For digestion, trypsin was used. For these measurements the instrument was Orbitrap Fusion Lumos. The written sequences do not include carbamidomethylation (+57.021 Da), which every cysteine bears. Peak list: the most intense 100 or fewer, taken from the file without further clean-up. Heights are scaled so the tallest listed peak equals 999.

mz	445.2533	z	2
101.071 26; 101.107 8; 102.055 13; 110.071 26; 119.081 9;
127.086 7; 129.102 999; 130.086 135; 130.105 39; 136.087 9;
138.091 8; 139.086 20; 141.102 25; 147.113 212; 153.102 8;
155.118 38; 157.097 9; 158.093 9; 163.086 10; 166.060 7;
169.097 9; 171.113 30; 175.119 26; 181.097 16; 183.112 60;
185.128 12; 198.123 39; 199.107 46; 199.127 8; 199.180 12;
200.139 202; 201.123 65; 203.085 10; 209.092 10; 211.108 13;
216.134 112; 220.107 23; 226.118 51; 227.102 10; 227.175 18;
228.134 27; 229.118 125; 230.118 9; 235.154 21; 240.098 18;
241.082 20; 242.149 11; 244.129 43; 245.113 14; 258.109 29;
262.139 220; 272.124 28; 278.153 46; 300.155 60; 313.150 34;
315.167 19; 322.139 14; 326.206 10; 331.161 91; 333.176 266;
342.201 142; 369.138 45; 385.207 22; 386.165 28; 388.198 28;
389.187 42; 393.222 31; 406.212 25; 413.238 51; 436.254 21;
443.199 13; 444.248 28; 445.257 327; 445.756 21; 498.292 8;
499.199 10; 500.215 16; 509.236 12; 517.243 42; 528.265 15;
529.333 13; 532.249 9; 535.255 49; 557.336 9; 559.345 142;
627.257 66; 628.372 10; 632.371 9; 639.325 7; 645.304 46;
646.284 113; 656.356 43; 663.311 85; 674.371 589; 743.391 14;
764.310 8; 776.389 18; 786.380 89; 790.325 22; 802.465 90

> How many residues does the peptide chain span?
8 residues long.

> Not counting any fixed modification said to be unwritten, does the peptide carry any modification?
No, none to report.

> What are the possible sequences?
1. SKDLLADK: very high

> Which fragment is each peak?
101.107 = imm K | 129.102 = y1-H2O | 130.086 = y1-NH3 | 130.105 = y1-H2O M+1 | 147.113 = y1 | 185.128 = LA internal | 198.123 = b2-H2O | 199.107 = b2-NH3 | 199.127 = b2-H2O M+1 | 199.180 = LL-CO internal | 201.123 = DL-CO internal | 216.134 = b2 | 227.175 = LL internal | 229.118 = DL internal | 230.118 = DL internal M+1 | 244.129 = y2-H2O | 245.113 = y2-NH3 | 262.139 = y2 | 300.155 = LAD internal | 313.150 = b3-H2O | 315.167 = y3-H2O | 331.161 = b3 | 333.176 = y3 | 342.201 = DLL internal | 393.222 = y7-NH3++ | 413.238 = DLLA internal | 559.345 = y5 | 628.372 = b6 | 656.356 = y6-H2O | 674.371 = y6 | 743.391 = b7 | 802.465 = y7

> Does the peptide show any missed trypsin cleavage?
1 missed: after K2.

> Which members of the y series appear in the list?
y1, y2, y3, y5, y6 and y7.

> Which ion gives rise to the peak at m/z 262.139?
m/z 262.139, ion y2, the last 2 residues (DK), charge 1+.